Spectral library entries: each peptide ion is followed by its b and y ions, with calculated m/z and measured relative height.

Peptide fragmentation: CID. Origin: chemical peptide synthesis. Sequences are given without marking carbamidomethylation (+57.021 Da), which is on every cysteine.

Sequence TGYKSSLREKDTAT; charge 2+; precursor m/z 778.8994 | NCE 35
292.150 [30] <y3>
322.140 [20] <b3>
450.235 [40] <b4>
535.272 [30] <y5>
537.267 [30] <b5>
554.286 [20] <y10++>
575.814 [150] <b10++>
618.333 [80] <y11++>
624.299 [190] <b6>
633.328 [320] <b11++>
664.315 [30] <y6>
683.852 [220] <b12++>
699.865 [70] <y12++>
719.370 [999] <b13++>
728.376 [120] <y13++>
737.383 [30] <b7>
820.416 [50] <y7>
893.484 [60] <b8>
933.500 [50] <y8>
1020.532 [80] <y9>
1022.527 [50] <b9>
1107.564 [200] <y10>
1150.621 [50] <b10>
1235.659 [40] <y11>
1265.648 [30] <b11>

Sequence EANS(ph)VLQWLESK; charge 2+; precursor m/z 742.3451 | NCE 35
234.145 [130] <y2>
315.130 [30] <b3>
363.187 [280] <y3>
452.250 [40] <y7++>
476.271 [619] <y4>
482.128 [50] <b4>
581.197 [30] <b5>
585.284 [130] <y9++>
642.305 [220] <y10++>
662.351 [999] <y5>
677.824 [230] <y11++>
694.281 [789] <b6>
790.409 [749] <y6>
822.339 [60] <b7>
903.493 [789] <y7>
1002.562 [110] <y8>
1008.419 [50] <b8>
1121.503 [90] <b9>
1169.560 [60] <y9>
1250.545 [50] <b10>
1283.603 [30] <y10>
1337.577 [30] <b11>

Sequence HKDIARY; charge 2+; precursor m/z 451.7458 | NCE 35
182.081 [20] <y1>
266.161 [180] <b2>
319.169 [30] <y5++>
338.182 [10] <y2>
361.209 [120] <b6++>
381.188 [80] <b3>
383.216 [260] <y6++>
409.219 [90] <y3>
494.272 [30] <b4>
522.303 [310] <y4>
565.309 [10] <b5>
637.330 [999] <y5>
765.425 [290] <y6>

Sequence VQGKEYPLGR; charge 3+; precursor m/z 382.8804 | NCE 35
221.642 [270] <y4++>
228.134 [170] <b2>
232.140 [80] <y2>
303.174 [30] <y5++>
345.224 [140] <y3>
353.182 [120] <b6++>
401.708 [40] <b7++>
431.743 [10] <y7++>
442.277 [320] <y4>
458.250 [40] <b8++>
460.253 [999] <y8++>
524.283 [290] <y9++>
542.293 [20] <b5>
605.341 [30] <y5>
705.357 [80] <b6>
734.383 [40] <y6>

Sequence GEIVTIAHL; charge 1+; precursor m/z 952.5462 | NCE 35
269.161 [60] <y2>
300.155 [40] <b3>
340.198 [180] <y3>
399.224 [20] <b4>
453.282 [100] <y4>
500.271 [40] <b5>
554.330 [170] <y5>
613.356 [50] <b6>
653.398 [60] <y6>
684.393 [120] <b7>
766.482 [130] <y7>
821.452 [999] <b8>

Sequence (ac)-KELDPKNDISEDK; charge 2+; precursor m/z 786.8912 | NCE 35
262.140 [30] <y2>
300.155 [30] <b2>
413.239 [30] <b3>
478.214 [40] <y4>
523.262 [70] <y9++>
528.266 [430] <b4>
591.298 [120] <y5>
591.804 [20] <b10++>
637.317 [30] <y11++>
656.325 [40] <b11++>
701.838 [100] <y12++>
706.325 [30] <y6>
713.838 [150] <b12++>
753.414 [20] <b6>
820.368 [50] <y7>
867.457 [20] <b7>
948.463 [10] <y8>
982.484 [100] <b8>
1045.516 [999] <y9>
1095.568 [50] <b9>
1160.543 [100] <y10>
1182.600 [10] <b10>
1273.627 [50] <y11>
1311.643 [60] <b11>
1426.670 [30] <b12>

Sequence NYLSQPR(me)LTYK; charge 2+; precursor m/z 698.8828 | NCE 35
278.114 [270] <b2>
310.176 [70] <y2>
391.198 [450] <b3>
396.242 [20] <y6++>
411.224 [70] <y3>
460.272 [70] <y7++>
478.230 [80] <b4>
503.788 [120] <y8++>
524.308 [60] <y4>
544.298 [20] <b9++>
560.330 [599] <y9++>
606.288 [50] <b5>
625.830 [20] <b10++>
641.861 [160] <y10++>
791.477 [999] <y6>
873.458 [40] <b7>
919.536 [230] <y7>
986.542 [50] <b8>
1006.568 [819] <y8>
1087.589 [150] <b9>
1119.652 [400] <y9>
1250.653 [170] <b10>

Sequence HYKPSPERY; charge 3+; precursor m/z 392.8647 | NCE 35
182.081 [19] <y1>
263.642 [75] <b4++>
282.642 [283] <y4++>
301.130 [151] <b2>
307.158 [57] <b5++>
338.182 [999] <y2>
355.685 [38] <b6++>
374.685 [302] <y6++>
420.206 [19] <b7++>
429.224 [57] <b3>
438.732 [38] <y7++>
467.225 [94] <y3>
498.257 [113] <b8++>
520.264 [94] <y8++>
526.277 [19] <b4>
564.278 [452] <y4>
613.309 [38] <b5>
651.310 [57] <y5>
748.362 [113] <y6>

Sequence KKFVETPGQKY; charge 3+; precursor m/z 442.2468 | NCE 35
219.621 [20] <y3++>
248.132 [20] <y4++>
257.197 [20] <b2>
296.658 [10] <y5++>
310.176 [20] <y2>
316.692 [10] <b5++>
347.182 [230] <y6++>
367.216 [400] <b6++>
404.266 [20] <b3>
411.703 [80] <y7++>
415.742 [90] <b7++>
495.256 [200] <y4>
503.334 [40] <b4>
508.282 [40] <b9++>
572.330 [140] <b10++>
592.309 [999] <y5>
598.819 [120] <y10++>
632.377 [100] <b5>
693.357 [70] <y6>
733.424 [360] <b6>
1015.557 [10] <b9>

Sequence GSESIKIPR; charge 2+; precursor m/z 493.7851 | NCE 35
145.061 [10] <b2>
175.119 [133] <y1>
257.179 [71] <y4++>
272.172 [438] <y2>
274.103 [204] <b3>
313.721 [31] <y5++>
357.237 [428] <y6++>
358.203 [122] <b7++>
361.135 [92] <b4>
385.256 [581] <y3>
406.729 [20] <b8++>
421.758 [296] <y7++>
465.274 [581] <y8++>
474.219 [153] <b5>
513.351 [999] <y4>
602.314 [92] <b6>
626.435 [275] <y5>
713.467 [428] <y6>
715.398 [336] <b7>
812.451 [71] <b8>
842.509 [71] <y7>

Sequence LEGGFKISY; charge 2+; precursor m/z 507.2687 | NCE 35
182.081 [90] <y1>
243.134 [370] <b2>
269.113 [100] <y2>
300.155 [30] <b3>
329.184 [10] <y5++>
382.197 [20] <y3>
416.732 [20] <b8++>
450.727 [30] <y8++>
510.292 [10] <y4>
632.340 [30] <b6>
657.361 [40] <y5>
714.382 [40] <y6>
745.424 [120] <b7>
771.404 [999] <y7>
832.456 [170] <b8>
900.446 [50] <y8>